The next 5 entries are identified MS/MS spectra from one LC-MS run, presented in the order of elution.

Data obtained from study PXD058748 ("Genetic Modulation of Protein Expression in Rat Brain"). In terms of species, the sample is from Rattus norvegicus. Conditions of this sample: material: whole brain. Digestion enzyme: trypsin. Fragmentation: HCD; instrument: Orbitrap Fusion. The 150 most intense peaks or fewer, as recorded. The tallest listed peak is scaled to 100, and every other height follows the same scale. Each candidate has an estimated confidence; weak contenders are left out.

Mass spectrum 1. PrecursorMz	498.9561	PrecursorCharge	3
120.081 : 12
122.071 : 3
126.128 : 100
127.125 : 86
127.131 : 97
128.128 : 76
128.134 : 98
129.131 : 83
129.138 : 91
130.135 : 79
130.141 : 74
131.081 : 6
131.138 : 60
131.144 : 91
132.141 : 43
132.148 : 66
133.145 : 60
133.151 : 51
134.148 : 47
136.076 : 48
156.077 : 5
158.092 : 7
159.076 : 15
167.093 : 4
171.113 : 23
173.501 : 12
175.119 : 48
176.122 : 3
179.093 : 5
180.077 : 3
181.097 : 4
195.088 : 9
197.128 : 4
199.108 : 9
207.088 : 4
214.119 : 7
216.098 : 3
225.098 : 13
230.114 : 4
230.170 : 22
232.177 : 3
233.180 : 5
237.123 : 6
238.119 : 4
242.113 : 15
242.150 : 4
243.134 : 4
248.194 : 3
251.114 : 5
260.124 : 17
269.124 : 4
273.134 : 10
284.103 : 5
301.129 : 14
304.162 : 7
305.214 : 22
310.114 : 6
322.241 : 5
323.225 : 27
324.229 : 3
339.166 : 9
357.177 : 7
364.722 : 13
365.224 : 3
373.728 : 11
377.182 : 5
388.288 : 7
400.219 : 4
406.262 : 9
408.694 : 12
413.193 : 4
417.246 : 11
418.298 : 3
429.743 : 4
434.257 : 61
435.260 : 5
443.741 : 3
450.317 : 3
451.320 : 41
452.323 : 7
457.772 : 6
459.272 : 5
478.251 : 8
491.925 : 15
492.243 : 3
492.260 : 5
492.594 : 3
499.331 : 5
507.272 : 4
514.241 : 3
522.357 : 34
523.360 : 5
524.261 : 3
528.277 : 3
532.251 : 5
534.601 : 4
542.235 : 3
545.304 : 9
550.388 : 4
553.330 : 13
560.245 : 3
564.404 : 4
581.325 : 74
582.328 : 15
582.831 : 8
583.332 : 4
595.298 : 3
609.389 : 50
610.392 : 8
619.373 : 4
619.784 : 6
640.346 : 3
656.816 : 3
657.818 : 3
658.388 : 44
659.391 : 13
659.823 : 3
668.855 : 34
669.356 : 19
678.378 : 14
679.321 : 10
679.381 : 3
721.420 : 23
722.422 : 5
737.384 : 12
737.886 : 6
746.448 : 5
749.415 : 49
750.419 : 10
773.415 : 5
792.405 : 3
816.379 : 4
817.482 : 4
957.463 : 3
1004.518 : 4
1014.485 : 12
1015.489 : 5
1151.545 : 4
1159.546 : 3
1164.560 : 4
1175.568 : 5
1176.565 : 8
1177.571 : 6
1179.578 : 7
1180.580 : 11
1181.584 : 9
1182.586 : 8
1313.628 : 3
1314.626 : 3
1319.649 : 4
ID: (+304.21)-EFPAHSAK(+304.21)
Match confidence: 0.99
Mods: a TMTpro tag on the N-terminus and a TMTpro tag on K8; Intensity explained: 67%; Source protein: THO complex subunit 3 (Thoc3, A0ABZ3NNN9); Position in protein: 96-103; Residues whose order the peaks leave open: none
Fragment assignments:
451.320: y1
522.357: y2
609.389: y3
746.448: y4
373.728: y4(2+)
817.482: y5
457.772: y6(2+)
434.257: b1
581.325: b2
678.378: b3
749.415: b4
443.741: b5(2+)
364.722: y4-H2O(2+)
478.251: b6-H2O(2+)
406.262: a1
553.330: a2
721.420: a4
120.081: imm(F)
305.214: tag ion
126.128: reporter ion
127.125: reporter ion
127.131: reporter ion
128.128: reporter ion
128.134: reporter ion
129.131: reporter ion
129.138: reporter ion
130.135: reporter ion
130.141: reporter ion
131.138: reporter ion
131.144: reporter ion
132.141: reporter ion
132.148: reporter ion
133.145: reporter ion
133.151: reporter ion
134.148: reporter ion
365.224: y4-H2O(2+) 13C
435.260: b1 13C
452.323: y1 13C
523.360: y2 13C
582.328: b2 13C
583.332: b2 13C2
610.392: y3 13C
679.381: b3 13C
722.422: a4 13C
750.419: b4 13C

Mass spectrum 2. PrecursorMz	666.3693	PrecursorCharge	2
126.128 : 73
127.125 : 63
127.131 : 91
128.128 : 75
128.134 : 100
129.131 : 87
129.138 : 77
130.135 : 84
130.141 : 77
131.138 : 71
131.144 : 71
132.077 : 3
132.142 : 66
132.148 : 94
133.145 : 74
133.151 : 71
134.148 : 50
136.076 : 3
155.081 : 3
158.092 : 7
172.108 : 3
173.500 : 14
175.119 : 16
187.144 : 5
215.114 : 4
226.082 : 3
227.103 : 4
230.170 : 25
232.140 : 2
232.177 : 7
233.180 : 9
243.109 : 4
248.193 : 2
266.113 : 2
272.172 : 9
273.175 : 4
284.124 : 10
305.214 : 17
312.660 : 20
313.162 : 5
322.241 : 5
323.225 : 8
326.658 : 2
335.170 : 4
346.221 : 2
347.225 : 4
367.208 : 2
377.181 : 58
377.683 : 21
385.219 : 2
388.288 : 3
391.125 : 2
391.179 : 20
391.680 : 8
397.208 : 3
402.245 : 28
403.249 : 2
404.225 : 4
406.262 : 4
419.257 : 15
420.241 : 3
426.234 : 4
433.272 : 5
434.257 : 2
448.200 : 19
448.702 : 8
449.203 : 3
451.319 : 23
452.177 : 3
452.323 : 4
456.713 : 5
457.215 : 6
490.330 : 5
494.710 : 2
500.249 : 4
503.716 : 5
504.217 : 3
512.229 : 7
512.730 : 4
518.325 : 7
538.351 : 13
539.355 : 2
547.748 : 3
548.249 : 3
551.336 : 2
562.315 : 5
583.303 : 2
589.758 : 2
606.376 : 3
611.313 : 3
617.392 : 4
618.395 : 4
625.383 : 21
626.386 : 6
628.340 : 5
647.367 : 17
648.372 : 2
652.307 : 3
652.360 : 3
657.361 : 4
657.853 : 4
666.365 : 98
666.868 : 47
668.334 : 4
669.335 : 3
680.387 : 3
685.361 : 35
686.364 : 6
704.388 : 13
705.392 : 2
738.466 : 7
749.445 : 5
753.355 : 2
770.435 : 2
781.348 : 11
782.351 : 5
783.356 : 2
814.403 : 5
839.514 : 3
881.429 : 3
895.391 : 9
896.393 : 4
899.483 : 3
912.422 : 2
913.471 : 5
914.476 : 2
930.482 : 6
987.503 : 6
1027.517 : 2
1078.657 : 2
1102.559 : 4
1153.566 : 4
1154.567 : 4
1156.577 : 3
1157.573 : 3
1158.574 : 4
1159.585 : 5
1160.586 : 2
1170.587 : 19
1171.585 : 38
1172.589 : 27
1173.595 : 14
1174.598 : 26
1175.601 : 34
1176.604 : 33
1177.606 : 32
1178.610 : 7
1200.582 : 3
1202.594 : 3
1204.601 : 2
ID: (+304.21)-NVEGPEGLGR
Match confidence: 0.90
Mods: a TMTpro tag on the N-terminus; Intensity explained: 67%; Residues whose order the peaks leave open: P5-E6
Fragment assignments:
175.119: y1
232.140: y2
402.245: y4
628.340: y6
685.361: y7
814.403: y8
913.471: y9
419.257: b1
518.325: b2
647.367: b3
704.388: b4
930.482: b6
987.503: b7
158.092: y1-NH3
215.114: y2-NH3
385.219: y4-NH3
611.313: y6-NH3
668.334: y7-NH3
490.330: a2
657.361: p-H2O(2+)
657.853: p-NH3(2+)
666.365: p(2+)
266.113: int. EGP-H2O
284.124: int. EGP
397.208: int. PEGL
305.214: tag ion
126.128: reporter ion
127.125: reporter ion
127.131: reporter ion
128.128: reporter ion
128.134: reporter ion
129.131: reporter ion
129.138: reporter ion
130.135: reporter ion
130.141: reporter ion
131.138: reporter ion
131.144: reporter ion
132.142: reporter ion
132.148: reporter ion
133.145: reporter ion
133.151: reporter ion
134.148: reporter ion
403.249: y4 13C
648.372: b3 13C
666.868: p(2+) 13C
669.335: y7-NH3 13C
686.364: y7 13C
705.392: b4 13C
914.476: y9 13C

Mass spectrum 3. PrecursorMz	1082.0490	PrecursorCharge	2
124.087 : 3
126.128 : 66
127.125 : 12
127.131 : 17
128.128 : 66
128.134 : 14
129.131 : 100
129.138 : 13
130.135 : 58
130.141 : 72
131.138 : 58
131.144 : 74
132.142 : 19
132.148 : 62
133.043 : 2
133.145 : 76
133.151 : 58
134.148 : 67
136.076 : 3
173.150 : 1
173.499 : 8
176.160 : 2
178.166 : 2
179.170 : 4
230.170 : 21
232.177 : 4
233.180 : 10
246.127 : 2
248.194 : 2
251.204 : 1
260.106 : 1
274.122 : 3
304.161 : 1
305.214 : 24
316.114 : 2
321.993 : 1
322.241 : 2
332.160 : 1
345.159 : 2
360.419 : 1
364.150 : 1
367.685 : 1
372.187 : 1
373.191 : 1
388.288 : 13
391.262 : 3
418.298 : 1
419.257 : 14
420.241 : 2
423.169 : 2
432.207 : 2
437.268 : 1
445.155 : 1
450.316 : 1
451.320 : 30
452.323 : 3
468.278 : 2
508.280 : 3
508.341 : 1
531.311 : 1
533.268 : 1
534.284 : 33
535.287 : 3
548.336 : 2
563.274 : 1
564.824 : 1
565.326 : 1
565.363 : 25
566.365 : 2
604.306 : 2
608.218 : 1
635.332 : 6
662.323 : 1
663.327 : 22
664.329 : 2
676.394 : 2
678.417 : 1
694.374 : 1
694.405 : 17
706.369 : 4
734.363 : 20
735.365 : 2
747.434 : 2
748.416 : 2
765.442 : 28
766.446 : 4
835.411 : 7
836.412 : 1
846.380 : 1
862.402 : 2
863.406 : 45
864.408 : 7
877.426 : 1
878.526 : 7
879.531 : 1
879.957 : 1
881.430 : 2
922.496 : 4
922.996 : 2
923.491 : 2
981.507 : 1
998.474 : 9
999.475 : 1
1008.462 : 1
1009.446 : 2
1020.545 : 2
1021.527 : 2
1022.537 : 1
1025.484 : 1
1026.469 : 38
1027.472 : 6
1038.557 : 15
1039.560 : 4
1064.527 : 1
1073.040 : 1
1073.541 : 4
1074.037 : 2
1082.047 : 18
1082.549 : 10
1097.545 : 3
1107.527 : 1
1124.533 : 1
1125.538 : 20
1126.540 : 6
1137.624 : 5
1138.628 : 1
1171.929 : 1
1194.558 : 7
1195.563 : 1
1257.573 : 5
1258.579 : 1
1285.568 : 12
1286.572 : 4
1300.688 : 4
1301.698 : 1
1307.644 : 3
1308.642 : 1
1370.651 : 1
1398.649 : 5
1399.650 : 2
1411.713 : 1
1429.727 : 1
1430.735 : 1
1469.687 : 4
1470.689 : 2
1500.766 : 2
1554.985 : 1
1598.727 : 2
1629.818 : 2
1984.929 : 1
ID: (+304.21)-NDEAEYVC(+57.02)IAENK(+304.21)
Match confidence: 0.99
Mods: a TMTpro tag on the N-terminus, carbamidomethylation on C8 and a TMTpro tag on K13; Intensity explained: 91%; Source protein: Neural cell adhesion molecule 1 (Ncam1, P13596); Position in protein: 281-293; Residues whose order the peaks leave open: none
Fragment assignments:
451.320: y1
565.363: y2
694.405: y3
765.442: y4
878.526: y5
1038.557: y6
1137.624: y7
1300.688: y8
1429.727: y9
1500.766: y10
1629.818: y11
419.257: b1
534.284: b2
663.327: b3
734.363: b4
863.406: b5
1026.469: b6
1125.538: b7
1285.568: b8
1398.649: b9
1469.687: b10
1598.727: b11
548.336: y2-NH3
676.394: y3-H2O
747.434: y4-H2O
748.416: y4-NH3
1020.545: y6-H2O
1021.527: y6-NH3
1411.713: y9-H2O
706.369: y9-H2O(2+)
846.380: b5-NH3
1008.462: b6-H2O
1009.446: b6-NH3
1107.527: b7-H2O
391.262: a1
635.332: a3
835.411: a5
998.474: a6
1097.545: a7
1257.573: a8
1370.651: a9
1073.040: p-H2O(2+)
1073.541: p-NH3(2+)
1082.047: p(2+)
246.127: int. C(+57.02)I-CO
260.106: int. VC(+57.02)
274.122: int. C(+57.02)I
316.114: int. DEA
345.159: int. C(+57.02)IA
364.150: int. AEY
373.191: int. VC(+57.02)I
423.169: int. YVC(+57.02)
445.155: int. DEAE
133.043: imm(C(cam))
136.076: imm(Y)
305.214: tag ion
126.128: reporter ion
127.125: reporter ion
127.131: reporter ion
128.128: reporter ion
128.134: reporter ion
129.131: reporter ion
129.138: reporter ion
130.135: reporter ion
130.141: reporter ion
131.138: reporter ion
131.144: reporter ion
132.142: reporter ion
132.148: reporter ion
133.145: reporter ion
133.151: reporter ion
134.148: reporter ion
452.323: y1 13C
535.287: b2 13C
566.365: y2 13C
664.329: b3 13C
735.365: b4 13C
766.446: y4 13C
836.412: a5 13C
864.408: b5 13C
879.531: y5 13C
999.475: a6 13C
1022.537: y6-NH3 13C
1027.472: b6 13C
1039.560: y6 13C
1074.037: p-NH3(2+) 13C
1082.549: p(2+) 13C
1126.540: b7 13C
1138.628: y7 13C
1258.579: a8 13C
1286.572: b8 13C
1301.698: y8 13C
1399.650: b9 13C
1430.735: y9 13C
1470.689: b10 13C

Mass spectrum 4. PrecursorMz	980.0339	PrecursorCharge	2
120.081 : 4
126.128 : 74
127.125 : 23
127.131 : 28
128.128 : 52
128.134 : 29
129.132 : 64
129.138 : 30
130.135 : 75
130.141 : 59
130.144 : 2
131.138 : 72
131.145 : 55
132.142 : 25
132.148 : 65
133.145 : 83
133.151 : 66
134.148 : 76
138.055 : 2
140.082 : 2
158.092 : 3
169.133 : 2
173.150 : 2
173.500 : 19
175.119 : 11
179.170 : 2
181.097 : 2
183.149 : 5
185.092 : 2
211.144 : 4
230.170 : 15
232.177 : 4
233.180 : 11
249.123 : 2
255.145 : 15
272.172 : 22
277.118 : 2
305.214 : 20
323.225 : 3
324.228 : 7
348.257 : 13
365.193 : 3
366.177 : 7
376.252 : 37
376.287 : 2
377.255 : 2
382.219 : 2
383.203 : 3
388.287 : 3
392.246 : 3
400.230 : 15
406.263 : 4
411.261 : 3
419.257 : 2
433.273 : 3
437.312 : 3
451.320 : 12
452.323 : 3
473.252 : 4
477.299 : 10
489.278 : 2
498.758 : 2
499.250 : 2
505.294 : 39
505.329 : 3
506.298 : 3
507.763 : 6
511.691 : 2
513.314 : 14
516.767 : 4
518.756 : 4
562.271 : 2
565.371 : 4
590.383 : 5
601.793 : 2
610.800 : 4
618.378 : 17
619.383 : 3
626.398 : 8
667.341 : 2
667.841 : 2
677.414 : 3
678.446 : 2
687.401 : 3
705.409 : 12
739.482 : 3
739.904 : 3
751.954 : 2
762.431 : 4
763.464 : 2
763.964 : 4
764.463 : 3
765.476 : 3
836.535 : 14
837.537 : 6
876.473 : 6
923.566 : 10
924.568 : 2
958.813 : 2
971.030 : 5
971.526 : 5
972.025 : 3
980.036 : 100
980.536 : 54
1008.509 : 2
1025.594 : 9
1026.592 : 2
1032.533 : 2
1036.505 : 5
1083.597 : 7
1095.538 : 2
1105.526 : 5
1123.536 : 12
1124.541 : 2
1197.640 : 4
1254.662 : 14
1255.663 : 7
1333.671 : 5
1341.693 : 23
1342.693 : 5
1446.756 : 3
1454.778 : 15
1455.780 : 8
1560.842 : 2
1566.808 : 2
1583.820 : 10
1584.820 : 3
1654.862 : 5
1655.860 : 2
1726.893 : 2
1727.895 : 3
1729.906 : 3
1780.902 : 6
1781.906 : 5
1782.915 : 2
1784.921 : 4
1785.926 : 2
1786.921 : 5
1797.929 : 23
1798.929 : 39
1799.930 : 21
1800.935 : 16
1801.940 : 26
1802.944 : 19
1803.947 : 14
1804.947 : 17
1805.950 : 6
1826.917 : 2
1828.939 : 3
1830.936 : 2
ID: (+304.21)-AELSGNC(+57.02)SPLLIQPR
Match confidence: 0.99
Mods: a TMTpro tag on the N-terminus and carbamidomethylation on C7; Intensity explained: 78%; Source protein: Rho GTPase-activating protein 39 (Arhgap39, A6HSD4); Position in protein: 277-291; Residues whose order the peaks leave open: none
Fragment assignments:
175.119: y1
272.172: y2
400.230: y3
513.314: y4
626.398: y5
739.482: y6
836.535: y7
923.566: y8
1083.597: y9
1197.640: y10
1254.662: y11
1341.693: y12
1454.778: y13
1583.820: y14
376.252: b1
505.294: b2
618.378: b3
705.409: b4
762.431: b5
876.473: b6
1036.505: b7
1123.536: b8
1333.671: b10
1446.756: b11
158.092: y1-NH3
255.145: y2-NH3
382.219: y3-H2O
383.203: y3-NH3
687.401: b4-H2O
1105.526: b8-H2O
348.257: a1
477.299: a2
590.383: a3
677.414: a4
1008.509: a7
1095.538: a8
971.030: p-H2O(2+)
980.036: p(2+)
183.149: int. PL-CO
185.092: int. SP
211.144: int. PL
324.228: int. PLL
411.261: int. SPLL
437.312: int. PLLI
565.371: int. PLLIQ
305.214: tag ion
126.128: reporter ion
127.125: reporter ion
127.131: reporter ion
128.128: reporter ion
128.134: reporter ion
129.132: reporter ion
129.138: reporter ion
130.135: reporter ion
130.141: reporter ion
130.144: reporter ion
131.138: reporter ion
131.145: reporter ion
132.142: reporter ion
132.148: reporter ion
133.145: reporter ion
133.151: reporter ion
134.148: reporter ion
377.255: b1 13C
506.298: b2 13C
619.383: b3 13C
837.537: y7 13C
924.568: y8 13C
971.526: p-H2O(2+) 13C
972.025: p-H2O(2+) 13C2
980.536: p(2+) 13C
1124.541: b8 13C
1255.663: y11 13C
1342.693: y12 13C
1455.780: y13 13C
1584.820: y14 13C

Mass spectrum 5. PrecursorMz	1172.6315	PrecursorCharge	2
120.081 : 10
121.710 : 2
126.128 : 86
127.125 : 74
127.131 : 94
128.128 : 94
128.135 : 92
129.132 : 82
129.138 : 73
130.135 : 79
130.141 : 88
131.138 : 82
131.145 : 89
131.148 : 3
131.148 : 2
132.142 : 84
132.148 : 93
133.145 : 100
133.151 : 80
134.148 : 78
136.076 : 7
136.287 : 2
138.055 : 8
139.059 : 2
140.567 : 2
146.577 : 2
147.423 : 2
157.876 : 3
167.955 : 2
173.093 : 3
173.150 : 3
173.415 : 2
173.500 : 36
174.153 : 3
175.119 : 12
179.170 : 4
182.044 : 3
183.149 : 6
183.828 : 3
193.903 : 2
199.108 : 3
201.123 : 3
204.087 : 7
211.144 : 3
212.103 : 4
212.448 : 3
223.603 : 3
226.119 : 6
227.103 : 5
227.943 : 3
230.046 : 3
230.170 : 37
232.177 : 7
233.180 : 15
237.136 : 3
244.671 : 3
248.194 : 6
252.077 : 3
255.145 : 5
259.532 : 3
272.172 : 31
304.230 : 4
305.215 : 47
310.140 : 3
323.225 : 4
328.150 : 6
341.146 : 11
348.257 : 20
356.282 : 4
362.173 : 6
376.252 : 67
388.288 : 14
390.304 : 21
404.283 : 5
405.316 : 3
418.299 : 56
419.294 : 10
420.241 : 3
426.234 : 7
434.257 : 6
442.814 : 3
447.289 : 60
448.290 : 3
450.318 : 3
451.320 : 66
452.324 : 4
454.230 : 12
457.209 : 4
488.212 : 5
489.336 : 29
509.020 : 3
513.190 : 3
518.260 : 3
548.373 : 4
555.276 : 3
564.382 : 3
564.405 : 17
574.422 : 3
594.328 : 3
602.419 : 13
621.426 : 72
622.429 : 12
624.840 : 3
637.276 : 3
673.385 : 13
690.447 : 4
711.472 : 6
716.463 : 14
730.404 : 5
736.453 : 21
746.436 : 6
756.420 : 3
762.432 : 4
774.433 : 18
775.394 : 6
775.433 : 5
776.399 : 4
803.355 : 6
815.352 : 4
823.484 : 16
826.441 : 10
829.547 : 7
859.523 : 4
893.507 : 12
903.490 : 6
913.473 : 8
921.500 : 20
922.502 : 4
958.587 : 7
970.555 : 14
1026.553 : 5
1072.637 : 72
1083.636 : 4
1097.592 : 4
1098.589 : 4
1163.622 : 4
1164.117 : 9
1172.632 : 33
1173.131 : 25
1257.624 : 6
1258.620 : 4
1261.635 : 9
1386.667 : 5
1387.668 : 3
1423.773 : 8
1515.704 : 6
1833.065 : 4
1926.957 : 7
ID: (+304.21)-IALNLEEC(+57.02)ALSPISQEPR
Match confidence: 0.99
Mods: a TMTpro tag on the N-terminus and carbamidomethylation on C8; Intensity explained: 65%; Source protein: Opioid growth factor receptor (Ogfr, Q9QXY4); Position in protein: 393-410; Residues whose order the peaks leave open: P12-E16
Fragment assignments:
175.119: y1
272.172: y2
826.441: y7
913.473: y8
1026.553: y9
1097.592: y10
1257.624: y11
1386.667: y12
1515.704: y13
1926.957: y17
418.299: b1
489.336: b2
602.419: b3
716.463: b4
829.547: b5
958.587: b6
255.145: y2-NH3
390.304: a1
574.422: a3
1163.622: p-H2O(2+)
1164.117: p-NH3(2+)
1172.632: p(2+)
426.234: int. PISQ
555.276: int. PISQE
305.215: tag ion
126.128: reporter ion
127.125: reporter ion
127.131: reporter ion
128.128: reporter ion
128.135: reporter ion
129.132: reporter ion
129.138: reporter ion
130.135: reporter ion
130.141: reporter ion
131.138: reporter ion
131.145: reporter ion
131.148: reporter ion
131.148: reporter ion
132.142: reporter ion
132.148: reporter ion
133.145: reporter ion
133.151: reporter ion
134.148: reporter ion
1098.589: y10 13C
1173.131: p(2+) 13C
1258.620: y11 13C
1387.668: y12 13C